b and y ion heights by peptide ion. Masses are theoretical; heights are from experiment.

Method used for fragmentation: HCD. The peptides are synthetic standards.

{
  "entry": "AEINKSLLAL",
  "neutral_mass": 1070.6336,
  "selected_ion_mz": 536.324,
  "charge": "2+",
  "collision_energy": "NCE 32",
  "peak_list": [[132.102,999,"y1"],[201.087,859,"b2"],[203.139,999,"y2"],[314.171,100,"b3"],[316.223,40,"y3"],[378.716,30,"b7^2+"],[428.214,100,"b4"],[435.258,10,"b8^2+"],[436.284,20,"y8^2+"],[643.341,210,"b6"],[644.434,110,"y6"],[756.425,569,"b7"],[758.477,270,"y7"],[869.509,350,"b8"],[871.561,210,"y8"],[940.546,110,"b9"]]
}

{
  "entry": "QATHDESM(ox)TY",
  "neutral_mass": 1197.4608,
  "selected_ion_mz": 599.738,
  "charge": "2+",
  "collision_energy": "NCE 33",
  "peak_list": [[182.081,999,"y1"],[283.129,949,"y2"],[449.666,629,"y7^2+"],[682.279,360,"b6"],[769.311,509,"b7"],[898.325,440,"y7"],[916.346,370,"b8"]]
}

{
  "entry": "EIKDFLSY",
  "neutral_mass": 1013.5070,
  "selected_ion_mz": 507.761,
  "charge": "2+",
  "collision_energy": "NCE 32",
  "peak_list": [[182.081,999,"y1"],[243.134,20,"b2"],[269.113,659,"y2"],[486.256,70,"b4"],[633.324,90,"b5"],[746.408,60,"b6"],[772.388,100,"y6"],[833.440,30,"b7"]]
}

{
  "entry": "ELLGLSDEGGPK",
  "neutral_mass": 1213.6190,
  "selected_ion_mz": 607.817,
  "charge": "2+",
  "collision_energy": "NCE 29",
  "peak_list": [[243.134,599,"b2"],[244.166,40,"y2"],[301.187,40,"y3"],[356.218,60,"b3"],[358.208,90,"y4"],[401.701,50,"y8^2+"],[413.239,90,"b4"],[486.753,160,"y10^2+"],[487.251,170,"y5"],[526.324,20,"b5"],[602.278,140,"y6"],[689.310,929,"y7"],[802.394,240,"y8"],[859.416,999,"y9"],[972.500,440,"y10"]]
}

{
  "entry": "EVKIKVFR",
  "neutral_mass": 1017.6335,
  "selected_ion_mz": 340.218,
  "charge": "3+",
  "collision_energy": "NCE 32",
  "peak_list": [[175.119,430,"y1"],[211.132,20,"y3^2+"],[275.179,40,"y4^2+"],[322.187,999,"y2"],[331.721,40,"y5^2+"],[395.769,80,"y6^2+"],[421.256,919,"y3"],[445.303,10,"y7^2+"],[470.297,20,"b4"],[549.351,460,"y4"],[662.435,250,"y5"]]
}

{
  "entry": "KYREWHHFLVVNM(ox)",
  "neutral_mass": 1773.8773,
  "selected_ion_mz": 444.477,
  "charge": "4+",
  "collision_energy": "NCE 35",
  "peak_list": [[166.053,410,"y1"],[280.096,50,"y2"],[346.507,40,"b7^3+"],[395.530,190,"b8^3+"],[433.224,260,"b9^3+"],[450.727,140,"b6^2+"],[466.247,70,"b10^3+"],[519.257,500,"b7^2+"],[537.284,10,"b12^3+"],[577.309,20,"b4"],[592.791,759,"b8^2+"],[649.333,999,"b9^2+"],[698.867,679,"b10^2+"],[748.401,60,"b11^2+"],[763.389,10,"b5"],[900.448,50,"b6"],[1037.506,10,"b7"]]
}

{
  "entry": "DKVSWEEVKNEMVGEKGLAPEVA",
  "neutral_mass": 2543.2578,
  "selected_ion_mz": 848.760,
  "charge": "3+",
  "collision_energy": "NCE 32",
  "peak_list": [[189.123,789,"y2"],[244.129,969,"b2"],[318.166,50,"y3"],[343.198,999,"b3"],[373.179,40,"b6^2+"],[415.219,839,"y4"],[430.230,270,"b4"],[486.256,150,"y5"],[608.304,50,"b10^2+"],[616.309,140,"b5"],[672.825,110,"b11^2+"],[722.361,40,"y14^2+"],[738.345,110,"b12^2+"],[745.352,170,"b6"],[786.409,240,"y15^2+"],[787.880,80,"b13^2+"],[816.390,60,"b14^2+"],[874.394,250,"b7"],[880.912,80,"b15^2+"],[913.499,60,"y9"],[944.959,60,"b16^2+"],[964.985,70,"y18^2+"],[970.520,180,"y10"],[973.463,420,"b8"],[1030.012,140,"b18^2+"],[1058.025,120,"y19^2+"],[1065.530,300,"b19^2+"],[1069.589,80,"y11"],[1101.557,170,"b9"],[1178.578,290,"b21^2+"]]
}

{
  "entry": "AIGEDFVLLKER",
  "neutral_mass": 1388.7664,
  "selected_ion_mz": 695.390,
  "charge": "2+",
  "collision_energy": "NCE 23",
  "peak_list": [[175.119,80,"y1"],[185.128,180,"b2"],[242.150,30,"b3"],[304.162,130,"y2"],[371.193,70,"b4"],[432.257,200,"y3"],[452.784,40,"y7^2+"],[486.219,170,"b5"],[510.298,40,"y8^2+"],[545.341,200,"y4"],[574.819,80,"y9^2+"],[603.330,999,"y10^2+"],[633.288,30,"b6"],[658.425,280,"y5"],[659.872,160,"y11^2+"],[732.356,120,"b7"],[757.493,180,"y6"],[845.440,90,"b8"],[904.561,260,"y7"],[958.524,70,"b9"],[1019.588,230,"y8"],[1148.631,30,"y9"],[1205.652,539,"y10"],[1215.662,30,"b11"]]
}

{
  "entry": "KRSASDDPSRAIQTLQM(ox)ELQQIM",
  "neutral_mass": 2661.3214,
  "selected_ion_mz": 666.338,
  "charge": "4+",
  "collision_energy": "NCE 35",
  "peak_list": [[150.058,999,"y1"],[263.142,509,"y2"],[285.203,30,"b2"],[323.169,50,"b6^2+"],[380.683,210,"b7^2+"],[391.201,40,"y3"],[428.893,30,"b12^3+"],[471.580,220,"b13^3+"],[505.262,260,"b14^3+"],[530.305,20,"b5"],[542.957,130,"b15^3+"],[550.776,30,"b10^2+"],[585.643,480,"b16^3+"],[634.655,749,"b17^3+"],[642.836,300,"b12^2+"],[645.331,170,"b6"],[677.669,470,"b18^3+"],[706.866,529,"b13^2+"],[715.364,110,"b19^3+"],[757.390,470,"b14^2+"],[758.050,90,"b20^3+"],[760.358,380,"b7"],[800.736,140,"b21^3+"],[813.932,839,"b15^2+"],[877.961,779,"b16^2+"],[951.479,150,"b17^2+"],[951.992,100,"y16^2+"],[1016.000,470,"b18^2+"],[1072.542,180,"b19^2+"],[1136.571,80,"b20^2+"]]
}